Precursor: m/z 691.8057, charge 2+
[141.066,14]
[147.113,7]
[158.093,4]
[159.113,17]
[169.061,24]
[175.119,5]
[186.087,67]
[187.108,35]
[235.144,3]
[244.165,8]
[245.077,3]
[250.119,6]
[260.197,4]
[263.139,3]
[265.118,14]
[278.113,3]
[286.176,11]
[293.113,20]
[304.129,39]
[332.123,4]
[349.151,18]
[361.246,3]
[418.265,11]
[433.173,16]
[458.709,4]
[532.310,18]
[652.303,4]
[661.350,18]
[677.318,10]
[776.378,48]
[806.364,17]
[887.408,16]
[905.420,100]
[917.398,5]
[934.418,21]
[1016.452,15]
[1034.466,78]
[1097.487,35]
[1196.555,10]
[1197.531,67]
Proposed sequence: ANYEEDENGTIK
Match confidence: very strong, 99%
Molecular formula: C57H87N15O25; Theoretical neutral mass: 1381.5998 Da; Mass error: -2.1 ppm; Bonds covered: 10 of 11; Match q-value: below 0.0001; Protein: M-phase phosphoprotein 6 (Mphosph6, Q9D1Q1); Protein positions: 137-148; Protein's organism: Mus musculus; Measured neutral mass: 1381.597 Da; Order not shown by the fragments: A1-N2
Labelled peaks: [(905.420, "y8"), (1034.466, "y9"), (1197.531, "y10"), (186.087, "b2"), (776.378, "y7"), (169.061, "b2-NH3"), (293.113, "internal YE"), (349.151, "b3"), (532.310, "y5"), (661.350, "y6"), (887.408, "y8-H2O"), (1016.452, "y9-H2O"), (265.118, "internal YE-CO"), (418.265, "y4"), (147.113, "y1"), (250.119, "internal NY-CO"), (260.197, "y2"), (332.123, "b3-NH3"), (158.093, "a2"), (361.246, "y3"), (245.077, "internal ED"), (278.113, "internal NY")]

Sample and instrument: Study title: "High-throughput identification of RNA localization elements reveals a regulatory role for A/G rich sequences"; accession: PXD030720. The material is from Mus musculus. The sample: material: RNA pull-down eluate from differentiated neuronal cell lysate; extract: desthiobiotinylated RNA affinity purification. The digesting enzyme was trypsin. Which instrument? Q Exactive HF. Processing: isotope clusters collapsed and converted to charge 1; other peaks left as measured.